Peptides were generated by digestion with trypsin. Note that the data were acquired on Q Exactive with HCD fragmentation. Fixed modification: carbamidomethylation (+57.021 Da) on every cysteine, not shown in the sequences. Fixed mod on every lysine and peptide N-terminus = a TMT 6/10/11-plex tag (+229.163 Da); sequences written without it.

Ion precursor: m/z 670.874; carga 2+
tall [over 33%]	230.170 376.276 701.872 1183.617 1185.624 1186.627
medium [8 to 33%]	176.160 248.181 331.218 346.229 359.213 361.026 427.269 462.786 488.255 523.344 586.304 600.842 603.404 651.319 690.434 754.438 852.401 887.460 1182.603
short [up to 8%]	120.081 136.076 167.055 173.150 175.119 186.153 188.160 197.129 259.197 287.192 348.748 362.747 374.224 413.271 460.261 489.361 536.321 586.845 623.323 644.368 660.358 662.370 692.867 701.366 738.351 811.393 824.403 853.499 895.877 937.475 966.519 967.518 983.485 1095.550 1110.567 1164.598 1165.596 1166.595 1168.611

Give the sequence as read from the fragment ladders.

The precursor appears at m/z 670.874 with charge 2+; its neutral mass is 1339.733 Da.

y ladder, starting at 19.018 for water plus a proton, read from the C-terminus:
y1 376.276: +357.258 = K(+229.16)
y2 489.361: +113.085 = L/I
y3 603.404: +114.043 = N
y4 690.434: +87.030 = S
y5 853.499: +163.065 = Y
Subtract the last y ion from the whole peptide (MH+): 487.24 = maybe E + E, after taking off the terminal +229.16

b series, N-terminal end first, starting from the mass of a proton (1.007):
b1 359.213: +358.206 = E with the terminal +229.16
b2 488.255: +129.042 = E
b3 651.319: +163.064 = Y
b4 738.351: +87.032 = S
b5 852.401: +114.050 = N
Beyond the last b ion, up to the whole peptide (MH+, less water): 470.33 = maybe K(+229.16) + L/I; order not shown

The spectrum is assigned to EEYSNLK, calculated mass 1339.739 Da. The steps do not tell L from I, so the letters chosen there are not shown by the ladders.

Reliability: almost certain, 99%
What each peak is: 376.28 is y1; 489.36 is y2; 603.40 is y3; 690.43 is y4; 853.50 is y5; 359.21 is b1; 488.26 is b2; 651.32 is b3; 738.35 is b4; 852.40 is b5; 331.22 is a1; 460.26 is a2; 623.32 is a3; 824.40 is a5; 662.37 is precursor-NH3++; 136.08 is imm(Y); 230.17 is tag ion